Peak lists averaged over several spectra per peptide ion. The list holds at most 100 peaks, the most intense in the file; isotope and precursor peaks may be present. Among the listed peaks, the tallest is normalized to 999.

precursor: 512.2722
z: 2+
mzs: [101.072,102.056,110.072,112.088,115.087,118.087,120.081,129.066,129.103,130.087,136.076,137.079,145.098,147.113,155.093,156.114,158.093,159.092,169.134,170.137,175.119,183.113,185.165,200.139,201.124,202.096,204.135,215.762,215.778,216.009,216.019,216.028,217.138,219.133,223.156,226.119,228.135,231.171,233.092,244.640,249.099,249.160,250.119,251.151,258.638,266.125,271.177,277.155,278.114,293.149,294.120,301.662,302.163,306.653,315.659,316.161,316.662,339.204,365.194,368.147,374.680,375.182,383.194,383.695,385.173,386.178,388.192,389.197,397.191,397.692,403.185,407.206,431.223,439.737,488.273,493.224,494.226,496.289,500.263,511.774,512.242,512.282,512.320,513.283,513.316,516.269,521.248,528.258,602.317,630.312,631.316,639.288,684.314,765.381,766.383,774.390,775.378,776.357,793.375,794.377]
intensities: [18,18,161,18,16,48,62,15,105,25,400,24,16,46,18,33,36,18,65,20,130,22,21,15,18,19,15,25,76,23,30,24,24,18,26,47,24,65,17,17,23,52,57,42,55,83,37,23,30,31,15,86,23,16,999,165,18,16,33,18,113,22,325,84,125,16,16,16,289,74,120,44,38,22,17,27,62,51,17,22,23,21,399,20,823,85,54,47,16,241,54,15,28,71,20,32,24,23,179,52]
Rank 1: HQHINYLV (confidence 98%)
Modified residues: none
Elemental formula: C47H70N14O12
Theoretical neutral mass: 1022.5298 Da
Matched intensity: 51%
Order taken from the database: H1-Q2
Explained peaks:
| m/z | ion |
|---|---|
| 118.09 | y1 |
| 231.17 | y2 |
| 266.13 | b2 |
| 403.19 | b3 |
| 516.27 | b4 |
| 258.64 | b4++ |
| 630.31 | b5 |
| 315.66 | b5++ |
| 793.38 | b6 |
| 397.19 | b6++ |
| 249.10 | b2-NH3 |
| 385.17 | b3-H2O |
| 306.65 | b5-H2O++ |
| 488.27 | a4 |
| 602.32 | a5 |
| 765.38 | a6 |
| 200.14 | internal IN-CO |
| 223.16 | internal HI-CO |
| 228.14 | internal IN |
| 249.16 | internal YL-CO |
| 250.12 | internal NY-CO |
| 251.15 | internal HI |
| 277.16 | internal YL |
| 278.11 | internal NY |
| 365.19 | internal HIN |
| 528.26 | internal HINY |
| 101.07 | imm Q |
| 110.07 | imm H |
| 136.08 | imm Y |
| 137.08 | imm Y iso1 |
| 316.16 | b5++ iso1 |
| 316.66 | b5++ iso2 |
| 386.18 | b3-H2O iso1 |
| 397.69 | b6++ iso1 |
| 631.32 | b5 iso1 |
| 766.38 | a6 iso1 |
| 794.38 | b6 iso1 |

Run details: The sample was sourced from Escherichia coli. The fragmentation method was HCD.